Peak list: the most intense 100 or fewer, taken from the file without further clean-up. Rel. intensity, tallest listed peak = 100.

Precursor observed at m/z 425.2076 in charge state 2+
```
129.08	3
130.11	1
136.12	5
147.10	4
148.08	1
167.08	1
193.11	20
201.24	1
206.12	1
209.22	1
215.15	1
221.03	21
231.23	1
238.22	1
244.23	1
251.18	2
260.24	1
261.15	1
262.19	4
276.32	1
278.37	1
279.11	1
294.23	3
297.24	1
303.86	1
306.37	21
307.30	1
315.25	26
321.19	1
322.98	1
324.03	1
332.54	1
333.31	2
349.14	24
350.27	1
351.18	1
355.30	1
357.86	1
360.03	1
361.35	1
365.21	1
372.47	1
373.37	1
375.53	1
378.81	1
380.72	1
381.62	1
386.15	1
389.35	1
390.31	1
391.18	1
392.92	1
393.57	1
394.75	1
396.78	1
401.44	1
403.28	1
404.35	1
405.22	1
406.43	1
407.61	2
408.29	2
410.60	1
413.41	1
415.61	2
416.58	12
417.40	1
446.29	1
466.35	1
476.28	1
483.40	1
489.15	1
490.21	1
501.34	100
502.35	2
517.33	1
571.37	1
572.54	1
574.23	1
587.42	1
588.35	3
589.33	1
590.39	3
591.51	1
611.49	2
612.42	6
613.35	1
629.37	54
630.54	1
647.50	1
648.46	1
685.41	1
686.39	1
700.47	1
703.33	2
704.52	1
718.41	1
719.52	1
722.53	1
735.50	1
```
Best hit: GYQPAADK
Match probability: 0.99
Modified residues: none
Chemical formula: C37H56N10O13
Theoretical neutral mass: 848.4028 Da
Explained intensity: 88%
Bonds covered: 4 of 7
Order taken from the database: G1-Y2, P4-A6
Labelled peaks:
m/z 501.34: y5+
m/z 629.37: y6+
m/z 315.25: y3-H2O+ or y6++
m/z 349.14: b3+
m/z 221.03: b2+
m/z 306.37: y6-H2O++
m/z 193.11: a2+
m/z 416.58: precursor-H2O++
m/z 612.42: y6-NH3+
m/z 136.12: imm. Y
m/z 262.19: y2+
m/z 147.10: y1+
m/z 588.35: b6+
m/z 129.08: y1-H2O+
m/z 703.33: b7+
m/z 251.18: y5++
m/z 502.35: y5+ isotope
m/z 630.54: y6+ isotope
m/z 704.52: b7+ isotope
m/z 350.27: b3+ isotope
m/z 613.35: y6-NH3+ isotope
m/z 589.33: b6+ isotope

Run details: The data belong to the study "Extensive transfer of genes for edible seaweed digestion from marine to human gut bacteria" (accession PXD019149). The sample was obtained from Bacteroides thetaiotaomicron. Recorded for this sample: strain: 3731. The peptides come from proteins digested with trypsin. Instrument: LTQ Orbitrap Classic (fragmentation by CID). Fragment m/z values are accurate only to about 0.5.